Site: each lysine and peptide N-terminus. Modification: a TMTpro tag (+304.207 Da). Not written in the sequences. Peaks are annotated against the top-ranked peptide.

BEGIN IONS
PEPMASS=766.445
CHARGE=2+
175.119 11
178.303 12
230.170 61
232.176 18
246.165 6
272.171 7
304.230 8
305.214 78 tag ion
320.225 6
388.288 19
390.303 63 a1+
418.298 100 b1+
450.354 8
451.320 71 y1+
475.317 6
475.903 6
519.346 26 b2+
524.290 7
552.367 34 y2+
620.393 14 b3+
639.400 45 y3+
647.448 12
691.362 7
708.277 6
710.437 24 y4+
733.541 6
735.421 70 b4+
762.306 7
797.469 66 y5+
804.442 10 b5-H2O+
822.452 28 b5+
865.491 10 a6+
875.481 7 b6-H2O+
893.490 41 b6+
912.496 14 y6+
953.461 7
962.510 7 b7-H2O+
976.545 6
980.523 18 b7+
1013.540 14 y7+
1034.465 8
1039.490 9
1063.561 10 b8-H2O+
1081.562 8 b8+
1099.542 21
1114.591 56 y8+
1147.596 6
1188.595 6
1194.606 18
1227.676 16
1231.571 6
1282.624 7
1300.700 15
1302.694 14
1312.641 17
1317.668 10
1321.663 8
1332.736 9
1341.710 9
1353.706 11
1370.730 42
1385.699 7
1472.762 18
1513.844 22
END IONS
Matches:
1) ITTDSASTK: 0.99
PTMs: only the fixed ones
Cleavages seen: 8 of 8
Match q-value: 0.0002
Neutral mass: 1530.875 Da

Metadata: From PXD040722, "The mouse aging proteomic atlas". The sample was taken from Mus musculus. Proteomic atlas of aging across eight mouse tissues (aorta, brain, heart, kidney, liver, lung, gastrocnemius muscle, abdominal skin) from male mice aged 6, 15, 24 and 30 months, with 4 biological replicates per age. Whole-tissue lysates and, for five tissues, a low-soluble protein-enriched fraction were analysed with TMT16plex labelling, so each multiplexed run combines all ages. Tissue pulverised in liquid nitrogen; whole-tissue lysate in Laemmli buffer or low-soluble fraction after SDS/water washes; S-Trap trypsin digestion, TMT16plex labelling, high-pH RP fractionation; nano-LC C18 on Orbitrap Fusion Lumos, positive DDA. Sample details: strain: C57BL/6J; genotype: wild type; mixed in run: ages 6, 15, 24 and 30 months. For digestion, trypsin was used. The experiment used Orbitrap Fusion Lumos as its mass spectrometer.